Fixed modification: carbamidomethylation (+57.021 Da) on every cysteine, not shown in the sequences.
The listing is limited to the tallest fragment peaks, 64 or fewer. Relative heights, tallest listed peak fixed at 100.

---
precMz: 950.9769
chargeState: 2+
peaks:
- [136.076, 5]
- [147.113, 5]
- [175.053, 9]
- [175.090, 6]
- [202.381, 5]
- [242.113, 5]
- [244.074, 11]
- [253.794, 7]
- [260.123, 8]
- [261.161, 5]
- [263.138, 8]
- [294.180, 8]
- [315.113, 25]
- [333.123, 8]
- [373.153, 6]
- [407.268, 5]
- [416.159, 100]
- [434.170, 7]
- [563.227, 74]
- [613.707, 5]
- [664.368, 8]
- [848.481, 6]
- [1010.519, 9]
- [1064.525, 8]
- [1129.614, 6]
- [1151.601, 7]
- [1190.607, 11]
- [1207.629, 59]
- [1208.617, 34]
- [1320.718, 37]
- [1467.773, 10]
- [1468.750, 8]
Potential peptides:
1) (carb)-MSATFIGNSTAIQELFK | highly likely, 90%
PTMs: carbamylation on the N-terminus
Elemental formula: C84H133N21O27S
Theoretical neutral mass: 1899.9400 Da
Precursor mass error: -0.4 ppm
Share of listed intensity explained: 78%
Order taken from the database: S2-A3, G7-T10, A11-I12, Q13-E14
Identified fragments: 147.113 [y1] | 175.053 [b1] | 242.113 [internal SAT-H2O] | 244.074 [b2-H2O] | 260.123 [internal SAT] | 261.161 [internal FI] | 294.180 [y2] | 315.113 [b3-H2O] | 333.123 [b3] | 407.268 [y3] | 416.159 [b4-H2O] | 434.170 [b4] | 563.227 [b5-H2O] | 664.368 [y5] | 848.481 [y7] | 1190.607 [y11-NH3] | 1207.629 [y11] | 1320.718 [y12] | 1467.773 [y13]

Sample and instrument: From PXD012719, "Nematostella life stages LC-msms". The sample derives from Nematostella vectensis. The enzyme used for digestion was trypsin. Instrument = Q Exactive. Where isotope peaks gave a fragment's charge, it was converted to its singly charged m/z.